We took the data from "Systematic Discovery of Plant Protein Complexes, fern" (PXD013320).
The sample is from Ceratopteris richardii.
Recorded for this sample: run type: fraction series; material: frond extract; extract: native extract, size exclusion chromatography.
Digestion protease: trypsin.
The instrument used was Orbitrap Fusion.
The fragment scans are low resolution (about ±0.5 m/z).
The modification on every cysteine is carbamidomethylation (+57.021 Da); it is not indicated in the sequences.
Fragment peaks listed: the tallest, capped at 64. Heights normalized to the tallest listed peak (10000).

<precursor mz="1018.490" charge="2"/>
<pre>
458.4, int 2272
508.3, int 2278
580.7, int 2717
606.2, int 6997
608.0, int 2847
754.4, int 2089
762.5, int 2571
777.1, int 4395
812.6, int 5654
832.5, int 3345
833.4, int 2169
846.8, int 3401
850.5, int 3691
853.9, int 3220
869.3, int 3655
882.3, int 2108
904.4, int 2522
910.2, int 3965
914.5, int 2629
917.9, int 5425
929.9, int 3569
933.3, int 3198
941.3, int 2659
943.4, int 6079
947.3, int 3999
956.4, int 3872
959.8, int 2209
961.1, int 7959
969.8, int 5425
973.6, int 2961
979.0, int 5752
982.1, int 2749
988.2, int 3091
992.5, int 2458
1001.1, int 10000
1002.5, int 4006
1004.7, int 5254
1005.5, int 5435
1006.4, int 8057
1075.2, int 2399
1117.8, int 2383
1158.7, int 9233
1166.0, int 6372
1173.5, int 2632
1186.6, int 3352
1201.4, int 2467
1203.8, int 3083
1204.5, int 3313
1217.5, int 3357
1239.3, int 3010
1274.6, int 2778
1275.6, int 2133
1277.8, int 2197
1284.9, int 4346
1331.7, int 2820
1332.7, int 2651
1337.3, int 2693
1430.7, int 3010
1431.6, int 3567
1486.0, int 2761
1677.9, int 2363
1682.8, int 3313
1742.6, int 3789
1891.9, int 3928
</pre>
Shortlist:
#1 LVAEYWAQAGQNVNSEEK | 99%
Formula: C89H134N24O31
Calculated mass: 2034.9647 Da
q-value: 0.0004
Protein match: Uncharacterized protein (KP509_23G078900, A0A8T2S4K8)
Protein positions: 1270-1287
Precursor neutral mass: 2034.965 Da
Order taken from the database: L1-E4, Y5-W6, A7-Q8, A9-G10, N14-K18
Assignments:
mz,ion
606.2,y5
762.5,b6
812.6,y14²⁺
943.4,b8-H2O
947.3,y8
1075.2,y10
1217.5,b11
1274.6,y12
1275.6,y12 M+1
1331.7,b12
1332.7,b12 M+1
1430.7,b13